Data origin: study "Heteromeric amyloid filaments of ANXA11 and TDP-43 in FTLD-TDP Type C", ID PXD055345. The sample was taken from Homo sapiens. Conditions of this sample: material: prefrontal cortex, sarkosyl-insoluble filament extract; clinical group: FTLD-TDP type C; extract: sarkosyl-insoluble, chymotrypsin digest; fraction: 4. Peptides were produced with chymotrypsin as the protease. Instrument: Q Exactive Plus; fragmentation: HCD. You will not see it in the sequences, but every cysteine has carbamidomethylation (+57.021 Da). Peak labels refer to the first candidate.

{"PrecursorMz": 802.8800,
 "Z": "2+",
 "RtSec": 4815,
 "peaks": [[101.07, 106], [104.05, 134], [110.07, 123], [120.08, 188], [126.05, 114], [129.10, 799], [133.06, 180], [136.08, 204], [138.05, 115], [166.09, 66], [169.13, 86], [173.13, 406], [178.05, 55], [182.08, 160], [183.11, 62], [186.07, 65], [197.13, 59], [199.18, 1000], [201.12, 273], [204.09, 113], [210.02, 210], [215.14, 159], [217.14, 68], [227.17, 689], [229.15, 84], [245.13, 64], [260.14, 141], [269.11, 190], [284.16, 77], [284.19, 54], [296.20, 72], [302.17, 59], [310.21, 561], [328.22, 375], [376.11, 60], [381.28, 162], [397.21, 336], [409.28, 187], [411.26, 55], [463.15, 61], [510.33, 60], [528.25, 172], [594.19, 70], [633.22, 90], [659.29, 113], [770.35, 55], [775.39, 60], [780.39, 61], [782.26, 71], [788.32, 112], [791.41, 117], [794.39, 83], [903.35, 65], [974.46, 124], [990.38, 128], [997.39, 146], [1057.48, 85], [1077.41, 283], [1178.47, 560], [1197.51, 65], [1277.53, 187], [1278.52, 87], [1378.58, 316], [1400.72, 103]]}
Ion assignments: 104.05: Imm-M, 136.08: Imm-Y, 173.13: int. TV-CO, 182.08: y1, 183.11: int. TV-H2O, 197.13: int. LT-H2O, 199.18: a2, 201.12: int. TV, 215.14: int. LT, 227.17: b2, 260.14: int. MK, 269.11: y2, 284.16: int. TVT-H2O, 302.17: int. TVT, 310.21: b3-H2O, 328.22: b3, 376.11: int. DEM, 397.21: y3, 409.28: b4-H2O, 463.15: int. SDEM, 510.33: b5-H2O, 528.25: y4, 659.29: y5, 788.32: y6, 903.35: y7, 990.38: y8, 1077.41: y9, 1178.47: y10, 1277.53: y11, 1378.58: y12
Peptide: LLTVTSSDEMMKSY (secure, 99%)
Mods: none
Chemical formula: C68H113N15O25S2
Precursor mass error: -1.2 ppm
Bond coverage: 12 of 13
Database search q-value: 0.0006
Protein match: DNA-dependent protein kinase catalytic subunit (PRKDC, P78527)
Position in protein: 870-883
Taxon: Homo sapiens
Peptide ends: one end was not made by the enzyme
Residues whose order the peaks leave open: none